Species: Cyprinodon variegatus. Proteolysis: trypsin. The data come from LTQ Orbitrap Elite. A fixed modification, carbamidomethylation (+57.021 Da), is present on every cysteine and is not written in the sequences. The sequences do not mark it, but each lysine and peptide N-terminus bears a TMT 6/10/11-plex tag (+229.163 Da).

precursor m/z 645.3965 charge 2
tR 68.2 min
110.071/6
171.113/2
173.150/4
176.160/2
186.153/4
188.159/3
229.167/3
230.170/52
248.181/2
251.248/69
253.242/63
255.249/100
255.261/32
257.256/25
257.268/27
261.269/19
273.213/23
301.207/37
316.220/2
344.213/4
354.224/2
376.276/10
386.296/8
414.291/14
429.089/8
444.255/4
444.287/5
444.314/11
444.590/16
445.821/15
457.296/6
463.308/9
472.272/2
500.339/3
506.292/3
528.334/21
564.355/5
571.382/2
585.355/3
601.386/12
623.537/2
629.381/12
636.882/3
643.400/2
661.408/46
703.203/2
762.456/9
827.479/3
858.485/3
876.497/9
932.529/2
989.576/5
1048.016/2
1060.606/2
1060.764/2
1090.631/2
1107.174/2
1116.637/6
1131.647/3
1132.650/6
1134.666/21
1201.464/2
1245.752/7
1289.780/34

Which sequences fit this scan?
AINTPTSK
Reliability: 0.99
Runners-up: none

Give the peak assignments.
cleaved tag: 230.170
y4: 661.408
b1: 301.207
precursor: 1289.780
a1: 273.213
b3: 528.334
b2: 414.291
a4: 601.386
b4: 629.381
y1: 376.276
y5: 762.456
y2: 463.308
y6: 876.497
a2: 386.296
y3: 564.355
y7: 989.576
a3: 500.339
precursor-NH3^2: 636.882
y6-H2O: 858.485
b6: 827.479
y4-H2O: 643.400